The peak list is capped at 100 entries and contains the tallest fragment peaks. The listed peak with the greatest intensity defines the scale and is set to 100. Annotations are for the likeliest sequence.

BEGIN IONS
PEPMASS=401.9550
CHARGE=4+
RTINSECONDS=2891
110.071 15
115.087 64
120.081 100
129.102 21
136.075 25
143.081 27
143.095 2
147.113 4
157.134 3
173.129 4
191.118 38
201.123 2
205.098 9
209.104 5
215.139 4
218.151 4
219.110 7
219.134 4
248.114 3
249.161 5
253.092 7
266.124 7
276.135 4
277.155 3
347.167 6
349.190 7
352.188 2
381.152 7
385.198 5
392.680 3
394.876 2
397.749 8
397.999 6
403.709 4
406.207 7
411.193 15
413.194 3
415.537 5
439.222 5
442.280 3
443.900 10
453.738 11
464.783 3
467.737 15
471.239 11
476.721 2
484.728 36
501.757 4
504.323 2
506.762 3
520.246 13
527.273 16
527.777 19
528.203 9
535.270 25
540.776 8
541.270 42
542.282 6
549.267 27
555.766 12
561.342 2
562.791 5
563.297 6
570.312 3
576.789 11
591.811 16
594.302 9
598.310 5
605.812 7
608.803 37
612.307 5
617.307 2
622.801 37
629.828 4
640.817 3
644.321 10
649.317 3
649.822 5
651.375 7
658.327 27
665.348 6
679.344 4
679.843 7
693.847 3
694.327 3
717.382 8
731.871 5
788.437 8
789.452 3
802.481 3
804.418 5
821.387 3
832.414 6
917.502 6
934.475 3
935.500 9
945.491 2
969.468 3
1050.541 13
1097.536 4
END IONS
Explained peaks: 219.134 y2 +IS; 651.375 y5 +RIY; 788.437 y6 +H; 935.500 y7 +F; 1050.541 y8 +D; 594.302 y9++ +H; 629.828 y10++ +A; 658.327 y11++ +G; 439.222 y11+++; 731.871 y12++ +F; 143.081 b2 +AA; 347.167 b4 +FG; 555.766 b10++; 612.307 b11++ +I; 693.847 b12++ +Y; 201.123 y2-H2O; 917.502 y7-H2O; 649.317 y11-H2O++; 649.822 y11-NH3++; 115.087 a2; 266.124 internal GAH; 276.135 internal AFG; 381.152 internal GAHD; 413.194 internal FGAH; 570.312 internal HRIY; 110.071 immonium H; 120.081 immonium F; 136.075 immonium Y
Assignment: AAFGAHDFHRIYIS
Assignment confidence: 0.99
Molecular formula: C75H105N21O19; Source protein: E3 ubiquitin-protein ligase BRE1B (RNF40, O75150); Residues: 988-1001; Organism: Homo sapiens; Precursor neutral mass: 1603.791 Da; Stretches of unproven order: I13-S14

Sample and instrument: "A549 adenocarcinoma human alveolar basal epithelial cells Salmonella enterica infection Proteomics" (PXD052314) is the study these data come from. The study covers Escherichia coli and Homo sapiens. Sample conditions: strain: A549; material: cells. The analysis was done without digesting the sample with a protease. The spectra come from Orbitrap Exploris 480, and fragmentation was by HCD.